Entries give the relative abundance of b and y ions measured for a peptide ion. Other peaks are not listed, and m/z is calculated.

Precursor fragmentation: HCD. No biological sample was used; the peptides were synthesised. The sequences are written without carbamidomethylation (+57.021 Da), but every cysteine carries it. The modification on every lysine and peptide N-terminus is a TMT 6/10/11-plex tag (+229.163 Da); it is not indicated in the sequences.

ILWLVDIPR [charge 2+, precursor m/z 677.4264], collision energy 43
x=175.12 y=5000 "y1+"
x=272.17 y=5497 "y2+"
x=343.25 y=6201 "b1+"
x=385.26 y=9999 "y3+"
x=456.34 y=5000 "b2+"
x=500.28 y=500 "y4+"
x=599.35 y=600 "y5+"
x=642.42 y=3701 "b3+"
x=712.44 y=700 "y6+"
x=755.50 y=2400 "b4+"
x=854.57 y=500 "b5+"
x=898.51 y=800 "y7+"
x=969.60 y=2300 "b6+"
x=1011.60 y=1100 "y8+"

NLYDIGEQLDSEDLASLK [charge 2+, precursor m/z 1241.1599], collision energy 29
x=344.21 y=2500 "b1+"
x=376.28 y=4299 "y1+"
x=457.30 y=3100 "b2+"
x=489.36 y=1999 "y2+"
x=576.39 y=3300 "y3+"
x=620.36 y=2800 "b3+"
x=647.43 y=1800 "y4+"
x=735.39 y=9999 "b4+"
x=760.51 y=3999 "y5+"
x=848.47 y=4199 "b5+"
x=875.54 y=1400 "y6+"
x=905.49 y=1100 "b6+"
x=1004.58 y=400 "y7+"
x=1034.54 y=2400 "b7+"
x=1091.61 y=4699 "y8+"
x=1162.59 y=1999 "b8+"
x=1206.64 y=1600 "y9+"
x=1275.68 y=1100 "b9+"
x=1319.73 y=1200 "y10+"
x=1390.71 y=3000 "b10+"
x=1447.78 y=1200 "y11+"
x=1477.74 y=200 "b11+"
x=1576.83 y=500 "y12+"
x=1606.78 y=400 "b12+"
x=1633.85 y=2600 "y13+"
x=1721.81 y=1500 "b13+"
x=1746.93 y=2300 "y14+"
x=1834.89 y=400 "b14+"
x=1861.96 y=900 "y15+"
x=1905.93 y=400 "b15+"
x=1992.96 y=200 "b16+"

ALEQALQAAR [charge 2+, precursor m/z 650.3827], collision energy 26
x=175.12 y=9999 "y1+"
x=246.16 y=1400 "y2+"
x=301.21 y=8998 "b1+"
x=317.19 y=1300 "y3+"
x=414.29 y=5000 "b2+"
x=445.25 y=1300 "y4+"
x=543.33 y=7001 "b3+"
x=558.34 y=1899 "y5+"
x=629.37 y=5800 "y6+"
x=671.39 y=4299 "b4+"
x=742.43 y=8700 "b5+"
x=757.43 y=6498 "y7+"
x=855.51 y=6601 "b6+"
x=886.47 y=6201 "y8+"
x=983.57 y=5600 "b7+"
x=999.56 y=7597 "y9+"
x=1054.61 y=3200 "b8+"
x=1125.65 y=5297 "b9+"

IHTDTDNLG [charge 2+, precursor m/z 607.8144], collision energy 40
x=189.12 y=700 "y2+"
x=343.25 y=6000 "b1+"
x=348.70 y=9999 "b4++"
x=399.22 y=1600 "b5++"
x=456.73 y=7900 "b6++"
x=480.31 y=6601 "b2+"
x=513.76 y=1400 "b7++"
x=581.36 y=1600 "b3+"
x=696.39 y=3501 "b4+"
x=912.46 y=2500 "b6+"
x=1026.51 y=600 "b7+"

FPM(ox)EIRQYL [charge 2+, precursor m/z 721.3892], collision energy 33
x=132.10 y=300 "y1+"
x=295.17 y=700 "y2+"
x=377.24 y=9999 "b1+"
x=423.22 y=200 "y3+"
x=474.29 y=100 "b2+"
x=510.28 y=1300 "b6++"
x=533.27 y=600 "y8++"
x=574.31 y=500 "b7++"
x=579.32 y=700 "y4+"
x=621.33 y=300 "b3+"
x=655.84 y=700 "b8++"
x=692.41 y=4099 "y5+"
x=750.37 y=1600 "b4+"
x=821.45 y=300 "y6+"
x=863.45 y=400 "b5+"
x=1065.54 y=2199 "y8+"

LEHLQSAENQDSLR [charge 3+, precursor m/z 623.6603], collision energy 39
x=175.12 y=2400 "y1+"
x=288.20 y=500 "y2+"
x=305.18 y=7900 "b3++"
x=343.25 y=1500 "b1+"
x=361.72 y=1300 "b4++"
x=375.24 y=4199 "y3+"
x=425.75 y=2400 "b5++"
x=469.27 y=800 "b6++"
x=472.30 y=9999 "b2+"
x=490.26 y=900 "y4+"
x=504.79 y=200 "b7++"
x=569.31 y=300 "b8++"
x=609.36 y=9501 "b3+"
x=618.32 y=900 "y5+"
x=722.44 y=1800 "b4+"
x=732.36 y=1700 "y6+"
x=850.50 y=200 "b5+"
x=861.41 y=1200 "y7+"
x=932.44 y=1200 "y8+"
x=1019.48 y=2800 "y9+"
x=1147.53 y=900 "y10+"
x=1260.62 y=200 "y11+"

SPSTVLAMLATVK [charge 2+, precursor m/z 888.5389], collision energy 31
x=317.20 y=6699 "b1+"
x=376.28 y=9999 "y1+"
x=475.34 y=1800 "y2+"
x=501.29 y=700 "b3+"
x=576.39 y=2700 "y3+"
x=602.33 y=1200 "b4+"
x=647.43 y=3401 "y4+"
x=701.40 y=3200 "b5+"
x=760.51 y=1999 "y5+"
x=814.49 y=2400 "b6+"
x=885.52 y=2400 "b7+"
x=891.55 y=1899 "y6+"
x=962.59 y=2199 "y7+"
x=1016.56 y=1999 "b8+"
x=1075.67 y=1899 "y8+"
x=1129.65 y=1000 "b9+"
x=1174.74 y=500 "y9+"
x=1200.69 y=900 "b10+"
x=1459.88 y=1500 "y12+"

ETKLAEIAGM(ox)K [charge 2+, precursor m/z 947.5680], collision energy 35
x=359.21 y=5000 "b1+"
x=376.28 y=9999 "y1+"
x=460.26 y=1666 "b2+"
x=565.84 y=3332 "b6++"
x=580.33 y=1666 "y3+"
x=622.39 y=1666 "b7++"
x=686.42 y=3332 "b9++"
x=768.47 y=1666 "y10++"
x=817.52 y=8334 "b3+"
x=930.60 y=6664 "b4+"
x=1001.64 y=5000 "b5+"
x=1130.68 y=9999 "b6+"
x=1243.77 y=5000 "b7+"
x=1314.80 y=3332 "b8+"
x=1371.82 y=1666 "b9+"

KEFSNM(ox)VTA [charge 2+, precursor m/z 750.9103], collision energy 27
x=191.10 y=900 "y2+"
x=290.17 y=200 "y3+"
x=437.21 y=100 "y4+"
x=475.79 y=300 "b4++"
x=532.81 y=1700 "b5++"
x=587.43 y=400 "b1+"
x=606.33 y=8197 "b6++"
x=655.86 y=9999 "b7++"
x=706.39 y=6201 "b8++"
x=716.47 y=400 "b2+"
x=863.54 y=300 "b3+"
x=950.57 y=200 "b4+"
x=1064.61 y=300 "b5+"
x=1211.65 y=200 "b6+"
x=1310.72 y=200 "b7+"

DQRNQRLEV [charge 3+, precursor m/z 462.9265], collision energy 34
x=118.09 y=500 "y1+"
x=315.18 y=300 "b3++"
x=345.20 y=9101 "b1+"
x=372.20 y=200 "b4++"
x=436.23 y=300 "b5++"
x=457.76 y=100 "y7++"
x=473.26 y=600 "b2+"
x=514.28 y=200 "b6++"
x=516.31 y=200 "y4+"
x=521.79 y=9999 "y8++"
x=644.37 y=300 "y5+"
x=758.42 y=400 "y6+"